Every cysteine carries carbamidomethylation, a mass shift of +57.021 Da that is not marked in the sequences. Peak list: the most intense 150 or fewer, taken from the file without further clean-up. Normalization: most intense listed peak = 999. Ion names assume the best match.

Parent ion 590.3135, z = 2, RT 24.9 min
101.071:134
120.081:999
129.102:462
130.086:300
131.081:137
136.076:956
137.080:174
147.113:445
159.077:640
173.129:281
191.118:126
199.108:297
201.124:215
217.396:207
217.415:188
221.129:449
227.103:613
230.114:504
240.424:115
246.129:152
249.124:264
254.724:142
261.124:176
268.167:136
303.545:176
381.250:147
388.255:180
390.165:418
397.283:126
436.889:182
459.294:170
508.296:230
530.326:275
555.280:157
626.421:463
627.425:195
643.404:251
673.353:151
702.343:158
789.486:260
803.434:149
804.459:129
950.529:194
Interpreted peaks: 147.113 -> y1 | 388.255 -> y3 | 459.294 -> y4 | 530.326 -> y5 | 643.404 -> y6 | 803.434 -> y7 | 950.529 -> y8 | 159.077 -> b2 | 230.114 -> b3 | 129.102 -> y1-H2O | 130.086 -> y1-NH3 | 131.081 -> a2 | 101.071 -> immonium Q | 120.081 -> immonium F
Sequence: TGAFCIAALQK, near certain, 99%
Mods: only the fixed ones
Explained intensity: 40%
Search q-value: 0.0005
Organism: Anncaliia algerae
Order not shown by the fragments: T1-G2, L9-Q10

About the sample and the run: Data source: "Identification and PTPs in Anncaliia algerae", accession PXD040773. In terms of species, the sample is from Anncaliia algerae. Protease for the digest: trypsin. For these measurements the instrument was Q Exactive HF and fragmentation was done by HCD.